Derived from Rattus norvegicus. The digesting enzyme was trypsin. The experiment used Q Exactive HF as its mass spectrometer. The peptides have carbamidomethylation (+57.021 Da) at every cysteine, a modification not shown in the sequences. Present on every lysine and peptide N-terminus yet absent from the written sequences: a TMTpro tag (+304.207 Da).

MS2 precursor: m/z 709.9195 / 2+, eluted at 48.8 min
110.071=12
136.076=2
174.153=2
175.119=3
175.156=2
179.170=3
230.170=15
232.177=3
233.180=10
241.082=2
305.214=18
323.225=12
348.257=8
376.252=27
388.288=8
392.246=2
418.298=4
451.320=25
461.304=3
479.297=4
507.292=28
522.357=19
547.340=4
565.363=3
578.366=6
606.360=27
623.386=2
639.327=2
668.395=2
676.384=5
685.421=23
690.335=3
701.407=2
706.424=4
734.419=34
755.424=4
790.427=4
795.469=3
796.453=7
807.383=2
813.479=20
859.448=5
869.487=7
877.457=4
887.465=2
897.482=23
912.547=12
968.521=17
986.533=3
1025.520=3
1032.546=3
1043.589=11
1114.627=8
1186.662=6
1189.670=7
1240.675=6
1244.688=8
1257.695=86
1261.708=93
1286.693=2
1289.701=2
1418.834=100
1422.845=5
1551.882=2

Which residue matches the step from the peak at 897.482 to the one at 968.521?
The gap equals 71.039 and corresponds to alanine (A), which has a residue mass of 71.037.

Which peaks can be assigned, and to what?
imm. Y (136.076) | tag ion (305.214) | a1 (348.257) | b1 (376.252) | y1 (451.320) | a2 (479.297) | b2 (507.292) | y2 (522.357) | a3 (578.366) | b3 (606.360) | y3-NH3 (668.395) | y3 (685.421) | parent-NH3++ (701.407) | a4 (706.424) | b4 (734.419) | y4-H2O (795.469) | y4-NH3 (796.453) | y4 (813.479) | a5 (869.487) | b5 (897.482) | y5 (912.547) | b6 (968.521) | y6 (1043.589) | parent (1418.834)

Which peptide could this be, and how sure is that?
AMVQYAK
Confidence: 99%
Also possible: none in contention